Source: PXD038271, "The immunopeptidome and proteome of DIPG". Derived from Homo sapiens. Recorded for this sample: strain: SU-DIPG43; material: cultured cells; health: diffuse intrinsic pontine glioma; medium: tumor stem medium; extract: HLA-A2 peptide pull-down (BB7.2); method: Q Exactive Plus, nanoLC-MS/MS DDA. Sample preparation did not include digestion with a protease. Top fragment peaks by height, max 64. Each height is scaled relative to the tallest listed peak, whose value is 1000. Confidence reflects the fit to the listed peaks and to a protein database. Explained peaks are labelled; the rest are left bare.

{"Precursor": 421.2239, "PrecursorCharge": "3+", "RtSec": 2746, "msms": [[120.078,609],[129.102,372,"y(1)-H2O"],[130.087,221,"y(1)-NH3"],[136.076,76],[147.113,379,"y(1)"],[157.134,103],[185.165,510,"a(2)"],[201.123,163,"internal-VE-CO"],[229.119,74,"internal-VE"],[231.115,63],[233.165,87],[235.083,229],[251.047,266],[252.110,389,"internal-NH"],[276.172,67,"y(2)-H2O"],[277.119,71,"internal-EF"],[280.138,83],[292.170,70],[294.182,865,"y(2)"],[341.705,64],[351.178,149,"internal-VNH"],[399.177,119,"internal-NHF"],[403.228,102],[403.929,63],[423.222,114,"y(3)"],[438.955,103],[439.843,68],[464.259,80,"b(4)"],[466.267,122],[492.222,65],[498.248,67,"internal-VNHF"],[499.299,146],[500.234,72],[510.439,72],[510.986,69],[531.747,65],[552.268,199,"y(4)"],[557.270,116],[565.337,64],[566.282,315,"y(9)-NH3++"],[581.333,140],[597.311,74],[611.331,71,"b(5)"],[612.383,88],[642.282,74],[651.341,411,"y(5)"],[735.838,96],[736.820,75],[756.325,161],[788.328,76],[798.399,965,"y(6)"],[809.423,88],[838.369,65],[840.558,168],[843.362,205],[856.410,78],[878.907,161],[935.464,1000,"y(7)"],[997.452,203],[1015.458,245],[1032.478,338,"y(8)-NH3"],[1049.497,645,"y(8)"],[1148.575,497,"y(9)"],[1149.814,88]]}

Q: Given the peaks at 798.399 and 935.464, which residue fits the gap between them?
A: Delta = 137.065; match: histidine (H) (residue mass 137.059).

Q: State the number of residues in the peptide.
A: 10 amino acid residues.

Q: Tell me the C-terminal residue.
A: Lysine, written K.

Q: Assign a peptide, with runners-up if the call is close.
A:
1) LVNHFVEEFK 0.99